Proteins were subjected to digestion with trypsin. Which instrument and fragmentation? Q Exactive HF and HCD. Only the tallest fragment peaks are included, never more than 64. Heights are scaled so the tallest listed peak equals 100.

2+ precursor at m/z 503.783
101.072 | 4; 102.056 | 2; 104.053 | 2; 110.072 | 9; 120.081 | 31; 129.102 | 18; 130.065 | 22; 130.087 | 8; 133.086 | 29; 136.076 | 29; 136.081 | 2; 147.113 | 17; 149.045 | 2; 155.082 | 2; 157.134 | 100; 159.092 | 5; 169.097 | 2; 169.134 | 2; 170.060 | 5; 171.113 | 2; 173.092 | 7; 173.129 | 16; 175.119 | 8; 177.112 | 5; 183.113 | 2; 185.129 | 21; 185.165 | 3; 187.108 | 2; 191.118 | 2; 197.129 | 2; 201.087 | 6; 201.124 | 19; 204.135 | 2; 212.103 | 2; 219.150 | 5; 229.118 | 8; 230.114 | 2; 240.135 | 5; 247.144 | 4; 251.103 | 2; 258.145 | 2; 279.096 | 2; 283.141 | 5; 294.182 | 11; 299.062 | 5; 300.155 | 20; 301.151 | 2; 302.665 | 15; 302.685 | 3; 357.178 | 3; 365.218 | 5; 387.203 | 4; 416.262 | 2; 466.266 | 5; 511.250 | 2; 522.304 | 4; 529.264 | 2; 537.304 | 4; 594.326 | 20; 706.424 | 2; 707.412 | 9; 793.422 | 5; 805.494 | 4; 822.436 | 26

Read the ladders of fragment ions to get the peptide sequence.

The neutral mass is 1005.551 Da for the 2+ precursor at m/z 503.783.

With water plus a proton (19.018) as the starting point, the y ladder from the C-terminus reads:
y1 147.113: +128.095 = K
y2 294.182: +147.069 = F
y3 365.218: +71.036 = A
y4 466.266: +101.048 = T
y5 537.304: +71.038 = A
y6 594.326: +57.022 = G
y7 707.412: +113.086 = L/I
y8 822.436: +115.024 = D
MH+ minus the last y ion: 184.12 = a gap that could be A + L/I

In the b series, reading runs from the N-terminus and begins at a proton (1.007):
b2 185.129: +184.122 = a gap that could be A + L/I
b3 300.155: +115.026 = D

So far the sequence reads [gap 184.122]DLGATAFK, with masses in place of the unread parts. L stands for leucine or isoleucine, which have the same mass.

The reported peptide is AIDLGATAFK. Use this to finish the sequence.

AI weighs 184.121, for the gap of 184.122.
Peptide mass: 1005.549 Da (calculated).

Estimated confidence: 99%
Annotated peaks: 120.081: immonium F | 129.102: y1-18 | 130.087: y1-17 | 147.113: y1 | 155.082: internal AT-18 | 157.134: a2 | 171.113: internal LG | 173.092: internal AT | 185.129: b2 | 201.124: internal ID-28 | 212.103: internal GAT-18 | 229.118: internal ID | 230.114: internal GAT | 294.182: y2 | 300.155: b3 | 301.151: internal GATA | 357.178: internal DLGA | 365.218: y3 | 466.266: y4 | 537.304: y5 | 594.326: y6 | 707.412: y7 | 822.436: y8